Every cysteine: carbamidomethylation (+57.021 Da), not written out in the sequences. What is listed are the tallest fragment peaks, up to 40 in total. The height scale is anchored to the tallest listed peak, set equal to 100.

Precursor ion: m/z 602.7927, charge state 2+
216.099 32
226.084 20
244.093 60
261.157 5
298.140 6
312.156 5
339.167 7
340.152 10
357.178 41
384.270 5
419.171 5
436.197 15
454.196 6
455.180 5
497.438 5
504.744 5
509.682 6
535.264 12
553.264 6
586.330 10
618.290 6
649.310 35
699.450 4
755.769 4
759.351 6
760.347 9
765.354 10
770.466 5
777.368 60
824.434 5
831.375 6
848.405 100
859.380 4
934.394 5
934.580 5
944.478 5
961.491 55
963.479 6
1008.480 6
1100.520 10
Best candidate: NELAQNVCTR (prob. 99%)
PTMs: only the fixed ones
Elemental formula: C47H81N17O18S
Cleavages seen: 6 of 9
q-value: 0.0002
Measured neutral mass: 1203.571 Da
Residues whose order the peaks leave open: N1-E2, C8-R10
Matched peaks: 216.099: a2, 226.084: b2-H2O, 244.093: b2, 339.167: b3-H2O, 340.152: b3-NH3, 357.178: b3, 419.171: y3-NH3, 436.197: y3, 535.264: y4, 649.310: y5, 759.351: y6-H2O, 760.347: y6-NH3, 777.368: y6, 831.375: y7-NH3, 848.405: y7, 961.491: y8

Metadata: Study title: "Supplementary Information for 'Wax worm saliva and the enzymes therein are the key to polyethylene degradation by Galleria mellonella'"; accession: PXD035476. The sample was prepared from Galleria mellonella. Saliva diluted in Tris-Cl/NaCl/DTT/glycerol buffer; tryptic peptides separated on Easy-nLC 1000 with PepMap C18 (15 cm), 60 min gradient; Q Exactive HF, data-dependent top-15 HCD, positive mode; Sequest/Proteome Discoverer search. Conditions of this sample: material: saliva; time: larva; medium: beeswax. Proteolysis was carried out with trypsin. Recorded on Q Exactive HF.